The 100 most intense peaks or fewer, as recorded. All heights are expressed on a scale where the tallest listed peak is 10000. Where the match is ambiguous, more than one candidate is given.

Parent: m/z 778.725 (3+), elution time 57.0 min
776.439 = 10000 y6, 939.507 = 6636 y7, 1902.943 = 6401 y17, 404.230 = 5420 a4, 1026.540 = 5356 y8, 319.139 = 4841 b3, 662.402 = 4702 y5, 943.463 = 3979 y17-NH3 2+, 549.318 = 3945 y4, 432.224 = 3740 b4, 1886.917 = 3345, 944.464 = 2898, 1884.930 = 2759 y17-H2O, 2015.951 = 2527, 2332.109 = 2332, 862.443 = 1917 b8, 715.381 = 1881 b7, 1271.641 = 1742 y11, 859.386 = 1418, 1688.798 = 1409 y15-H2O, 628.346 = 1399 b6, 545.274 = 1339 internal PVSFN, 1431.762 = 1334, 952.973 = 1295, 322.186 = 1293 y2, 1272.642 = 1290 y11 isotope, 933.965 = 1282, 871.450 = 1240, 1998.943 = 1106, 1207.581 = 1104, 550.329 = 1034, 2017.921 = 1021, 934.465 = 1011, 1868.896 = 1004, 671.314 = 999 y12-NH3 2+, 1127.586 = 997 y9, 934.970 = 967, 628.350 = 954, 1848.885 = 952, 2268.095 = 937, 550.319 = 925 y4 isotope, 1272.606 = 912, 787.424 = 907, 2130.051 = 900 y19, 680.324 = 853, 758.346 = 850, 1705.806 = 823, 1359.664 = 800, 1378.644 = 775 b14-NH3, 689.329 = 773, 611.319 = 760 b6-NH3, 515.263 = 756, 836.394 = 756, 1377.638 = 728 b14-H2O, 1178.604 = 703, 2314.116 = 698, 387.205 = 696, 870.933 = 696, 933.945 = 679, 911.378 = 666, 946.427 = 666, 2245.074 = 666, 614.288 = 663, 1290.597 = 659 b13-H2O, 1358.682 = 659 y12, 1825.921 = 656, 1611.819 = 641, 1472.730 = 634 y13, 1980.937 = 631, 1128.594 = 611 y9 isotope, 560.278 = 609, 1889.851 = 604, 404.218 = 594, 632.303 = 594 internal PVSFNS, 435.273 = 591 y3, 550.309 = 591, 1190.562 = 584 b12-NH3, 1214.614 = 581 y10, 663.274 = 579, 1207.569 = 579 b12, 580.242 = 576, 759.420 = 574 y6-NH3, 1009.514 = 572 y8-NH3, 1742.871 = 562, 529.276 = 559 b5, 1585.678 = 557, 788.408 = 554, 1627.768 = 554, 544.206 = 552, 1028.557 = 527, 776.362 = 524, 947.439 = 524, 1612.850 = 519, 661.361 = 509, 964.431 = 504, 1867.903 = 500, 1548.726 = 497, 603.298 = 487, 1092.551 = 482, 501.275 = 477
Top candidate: FGNIPVSFNSGSTSYNINLFR
Confidence: 0.99
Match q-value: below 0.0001
Protein match: RHS repeat protein (D1632_15390, A0A3M7L862)
Residues: 41-61
Order taken from the database: F1-G2, F20-R21

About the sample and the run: Sample source (organism): Chryseobacterium nematophagum. Experimental condition: material: culture supernatant (secreted proteins); genotype: wild type; time: overnight culture; extract: TCA precipitation. The digesting enzyme was trypsin. Acquisition was done on timsTOF HT.